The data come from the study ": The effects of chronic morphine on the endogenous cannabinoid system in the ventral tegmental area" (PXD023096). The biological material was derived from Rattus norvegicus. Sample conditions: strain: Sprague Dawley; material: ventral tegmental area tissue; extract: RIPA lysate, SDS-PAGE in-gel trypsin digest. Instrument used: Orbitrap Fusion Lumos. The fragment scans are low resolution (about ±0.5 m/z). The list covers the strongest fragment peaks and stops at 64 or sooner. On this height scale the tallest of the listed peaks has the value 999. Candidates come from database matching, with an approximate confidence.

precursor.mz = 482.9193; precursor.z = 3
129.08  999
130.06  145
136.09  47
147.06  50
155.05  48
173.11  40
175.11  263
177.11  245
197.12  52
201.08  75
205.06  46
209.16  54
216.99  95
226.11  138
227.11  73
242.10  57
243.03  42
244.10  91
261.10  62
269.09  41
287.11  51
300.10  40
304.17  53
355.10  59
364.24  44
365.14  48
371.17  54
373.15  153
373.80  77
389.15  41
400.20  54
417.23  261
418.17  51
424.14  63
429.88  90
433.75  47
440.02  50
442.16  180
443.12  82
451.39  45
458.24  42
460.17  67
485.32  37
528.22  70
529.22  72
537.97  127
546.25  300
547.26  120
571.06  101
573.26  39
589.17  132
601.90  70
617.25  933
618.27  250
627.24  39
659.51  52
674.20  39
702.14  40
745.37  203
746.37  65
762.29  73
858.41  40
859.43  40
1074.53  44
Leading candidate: (ac)-SDKSELKAELER (prob. 99%)
PTMs: acetylation on the N-terminus
Monoisotopic mass: 1445.7362 Da
Error: -0.1 ppm
Bonds covered: 11 of 11
From protein: Cytoplasmic dynein 1 intermediate chain 2 (Dync1i2, Q62871)
Neutral mass: 1445.736 Da
Order taken from the database: none
Matched peaks:
| m/z | ion |
|---|---|
| 617.25 | y5 |
| 546.25 | y4 |
| 175.11 | y1 |
| 417.23 | y3 |
| 618.27 | y5 iso1 |
| 745.37 | y6 |
| 442.16 | b4-H2O or b8-H2O²⁺ |
| 373.15 | b3 or y6²⁺ |
| 589.17 | b5 |
| 537.97 | y9²⁺ |
| 547.26 | y4 iso1 |
| 216.99 | a2 |
| 429.88 | y7²⁺ |
| 528.22 | y4-H2O |
| 601.90 | y10²⁺ |
| 460.17 | b4 |
| 746.37 | y6 iso1 |
| 355.10 | b3-H2O |
| 400.20 | y3-NH3 |
| 209.16 | y3²⁺ |
| 304.17 | y2 |
| 659.51 | y11²⁺ |
| 418.17 | y3 iso1 |
| 451.39 | b8²⁺ |
| 1074.53 | y9 |
| 858.41 | y7 |